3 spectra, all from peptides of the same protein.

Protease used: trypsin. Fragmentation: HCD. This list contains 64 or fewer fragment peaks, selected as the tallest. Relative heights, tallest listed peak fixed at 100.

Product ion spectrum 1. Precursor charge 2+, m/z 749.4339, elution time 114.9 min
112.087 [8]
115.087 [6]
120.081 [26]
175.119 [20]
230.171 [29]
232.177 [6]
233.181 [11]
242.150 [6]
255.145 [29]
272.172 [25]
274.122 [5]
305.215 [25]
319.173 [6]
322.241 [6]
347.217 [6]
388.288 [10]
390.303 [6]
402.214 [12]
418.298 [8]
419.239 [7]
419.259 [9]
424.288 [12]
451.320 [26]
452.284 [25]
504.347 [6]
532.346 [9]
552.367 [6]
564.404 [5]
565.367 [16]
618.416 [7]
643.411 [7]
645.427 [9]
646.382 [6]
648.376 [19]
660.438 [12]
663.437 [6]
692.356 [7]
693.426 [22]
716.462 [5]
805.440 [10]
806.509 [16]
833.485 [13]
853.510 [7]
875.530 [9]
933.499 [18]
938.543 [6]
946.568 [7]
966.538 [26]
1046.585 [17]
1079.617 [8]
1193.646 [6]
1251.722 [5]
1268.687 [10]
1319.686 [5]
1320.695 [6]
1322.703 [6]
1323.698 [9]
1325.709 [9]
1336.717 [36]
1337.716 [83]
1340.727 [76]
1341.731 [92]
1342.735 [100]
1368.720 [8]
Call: [TMTpro]-FLQLC[Carbamidomethyl]IFPR (prob. 0.99)
Peak identities:
112.09  immonium R-17
120.08  immonium F
175.12  y1
255.15  y2-17
272.17  y2
305.22  intact tag
402.21  y3-17
419.24  y3
424.29  a1
452.28  b1
565.37  b2
692.36  y5
693.43  b3
805.44  y6
806.51  b4
933.50  y7
938.54  a5
966.54  b5
1046.59  y8
1079.62  b6

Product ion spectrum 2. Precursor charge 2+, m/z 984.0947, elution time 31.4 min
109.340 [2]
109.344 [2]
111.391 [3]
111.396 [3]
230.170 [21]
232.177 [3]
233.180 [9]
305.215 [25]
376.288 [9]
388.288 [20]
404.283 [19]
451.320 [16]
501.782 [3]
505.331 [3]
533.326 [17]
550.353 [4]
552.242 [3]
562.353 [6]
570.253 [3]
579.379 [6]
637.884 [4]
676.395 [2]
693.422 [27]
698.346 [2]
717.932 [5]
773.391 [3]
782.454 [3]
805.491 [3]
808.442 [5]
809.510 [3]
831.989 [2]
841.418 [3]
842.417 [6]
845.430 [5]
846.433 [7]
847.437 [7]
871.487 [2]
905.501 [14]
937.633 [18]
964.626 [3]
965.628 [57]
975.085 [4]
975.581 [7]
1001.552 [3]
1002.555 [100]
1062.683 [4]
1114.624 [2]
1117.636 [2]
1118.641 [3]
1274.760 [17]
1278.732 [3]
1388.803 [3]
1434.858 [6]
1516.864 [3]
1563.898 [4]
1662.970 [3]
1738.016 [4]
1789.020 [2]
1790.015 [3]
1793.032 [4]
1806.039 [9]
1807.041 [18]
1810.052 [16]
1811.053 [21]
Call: [TMTpro]-VEK[TMTpro]PPDNQK[TMTpro] (prob. 0.99)
Peak identities:
305.22  intact tag
376.29  a1
404.28  b1
451.32  y1
501.78  y6^2
505.33  a2
533.33  b2
552.24  internal PPDNQ
562.35  y2-17
579.38  y2
637.88  b6^2
676.40  y3-17
693.42  y3
717.93  y7^2
782.45  y8^2
808.44  y4
905.50  y5
937.63  a3
965.63  b3
975.09  prec-18^2
975.58  prec-17^2
1002.56  y6
1062.68  b4
1274.76  b6
1388.80  b7
1434.86  y7
1516.86  b8
1563.90  y8

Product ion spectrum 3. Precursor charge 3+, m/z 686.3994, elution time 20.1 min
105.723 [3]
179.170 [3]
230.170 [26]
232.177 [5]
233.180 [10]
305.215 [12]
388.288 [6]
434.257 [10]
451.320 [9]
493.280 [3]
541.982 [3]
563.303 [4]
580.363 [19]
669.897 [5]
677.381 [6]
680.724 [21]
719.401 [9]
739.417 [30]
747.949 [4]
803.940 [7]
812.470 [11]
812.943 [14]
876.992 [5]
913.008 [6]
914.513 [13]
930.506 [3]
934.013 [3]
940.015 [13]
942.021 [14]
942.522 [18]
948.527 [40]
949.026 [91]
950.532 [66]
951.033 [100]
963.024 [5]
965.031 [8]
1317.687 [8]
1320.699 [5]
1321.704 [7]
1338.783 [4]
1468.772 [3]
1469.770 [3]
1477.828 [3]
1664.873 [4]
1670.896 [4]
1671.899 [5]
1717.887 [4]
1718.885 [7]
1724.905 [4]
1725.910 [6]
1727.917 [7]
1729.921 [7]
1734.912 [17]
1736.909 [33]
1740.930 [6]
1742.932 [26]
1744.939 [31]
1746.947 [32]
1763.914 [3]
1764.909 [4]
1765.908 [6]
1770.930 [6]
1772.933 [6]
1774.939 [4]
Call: [TMTpro]-EERPNK[TMTpro]DEK[TMTpro] (prob. 0.99)
Peak identities:
305.22  intact tag
434.26  b1
451.32  y1
541.98  y8^3
563.30  b2
580.36  y2
669.90  y6^2
677.38  y3-18
680.72  prec-17^3
719.40  b3
739.42  b7^2
747.95  y7^2
803.94  b8^2
812.47  y8^2
930.51  b5
1338.78  y6
1477.83  b7

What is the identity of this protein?
THO complex subunit 2 (THOC2, Q8NI27, Homo sapiens).